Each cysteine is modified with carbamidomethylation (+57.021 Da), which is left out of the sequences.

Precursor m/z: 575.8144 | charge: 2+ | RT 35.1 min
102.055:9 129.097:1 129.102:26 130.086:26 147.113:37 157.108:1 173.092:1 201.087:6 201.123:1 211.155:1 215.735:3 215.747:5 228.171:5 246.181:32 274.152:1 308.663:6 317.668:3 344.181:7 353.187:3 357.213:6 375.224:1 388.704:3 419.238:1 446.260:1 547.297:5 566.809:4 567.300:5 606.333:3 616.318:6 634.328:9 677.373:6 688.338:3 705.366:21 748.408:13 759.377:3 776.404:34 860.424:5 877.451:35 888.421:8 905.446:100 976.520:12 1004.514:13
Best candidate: RVYQSAAEVK
Estimated confidence: 0.99
Mods: none | Elemental formula: C50H83N15O16 | Share of listed intensity explained: 96% | Cleavages seen: 7 of 9 | Measured neutral mass: 1149.614 Da
Fragment ions: 147.113 y1 | 246.181 y2 | 375.224 y3 | 446.260 y4 | 419.238 b3 | 547.297 b4 | 634.328 b5 | 317.668 b5 2+ | 705.366 b6 | 353.187 b6 2+ | 776.404 b7 | 388.704 b7 2+ | 905.446 b8 | 1004.514 b9 | 129.102 y1-H2O | 130.086 y1-NH3 | 228.171 y2-H2O | 357.213 y3-H2O | 616.318 b5-H2O | 308.663 b5-H2O 2+ | 688.338 b6-NH3 | 344.181 b6-H2O 2+ | 759.377 b7-NH3 | 888.421 b8-NH3 | 606.333 a5 | 677.373 a6 | 748.408 a7 | 877.451 a8 | 976.520 a9 | 566.809 parent-H2O 2+ | 567.300 parent-NH3 2+ | 173.092 int AE-CO | 201.087 int AE | 102.055 imm(E)

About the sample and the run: Conditions of this sample: organism: microbial mat metagenome (Epsilon- and Gammaproteobacteria); material: filamentous microbial biofilm; setting: shallow-water marine gas vent, about 3 m depth; extract: total protein, Laemmli buffer and urea, in-gel trypsin digest; method: label-free nanoLC-MS/MS, C18, Q Exactive HF, data-dependent acquisition. The protease here was trypsin.